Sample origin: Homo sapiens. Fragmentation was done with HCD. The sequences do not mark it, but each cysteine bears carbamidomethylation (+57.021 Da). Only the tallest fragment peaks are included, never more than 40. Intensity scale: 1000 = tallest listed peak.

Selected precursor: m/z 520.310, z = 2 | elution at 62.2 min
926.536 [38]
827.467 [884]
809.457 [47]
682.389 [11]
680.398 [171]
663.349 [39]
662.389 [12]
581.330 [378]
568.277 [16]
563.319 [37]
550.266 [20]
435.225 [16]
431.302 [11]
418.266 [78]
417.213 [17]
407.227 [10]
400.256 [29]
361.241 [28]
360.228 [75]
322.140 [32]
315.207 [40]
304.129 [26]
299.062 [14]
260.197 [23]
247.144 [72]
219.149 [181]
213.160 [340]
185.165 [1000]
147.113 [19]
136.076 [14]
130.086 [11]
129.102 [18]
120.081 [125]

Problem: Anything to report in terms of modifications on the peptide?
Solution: No, none to report.

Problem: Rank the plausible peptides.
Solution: {"LVFVYGTLK": "90%"}

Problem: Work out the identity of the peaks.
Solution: 120.081 is imm(F), 129.102 is y1-18, 130.086 is y1-17, 136.076 is imm(Y), 147.113 is y1, 185.165 is a2, 213.160 is b2, 219.149 is internal VF-28, 247.144 is internal VF, 260.197 is y2, 304.129 is internal YGT-18, 322.140 is internal YGT, 360.228 is b3, 361.241 is y3, 400.256 is y4-18, 418.266 is y4, 435.225 is internal YGTL, 563.319 is y5-18, 581.330 is y5, 662.389 is y6-18, 680.398 is y6, 809.457 is y7-18, 827.467 is y7, 926.536 is y8

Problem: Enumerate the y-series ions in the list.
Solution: y1, y2, y3, y4, y5, y6, y7 and y8.

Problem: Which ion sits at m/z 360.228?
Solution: Peak m/z 360.228 -> b3: the first 3 residues (LVF), charge 1+.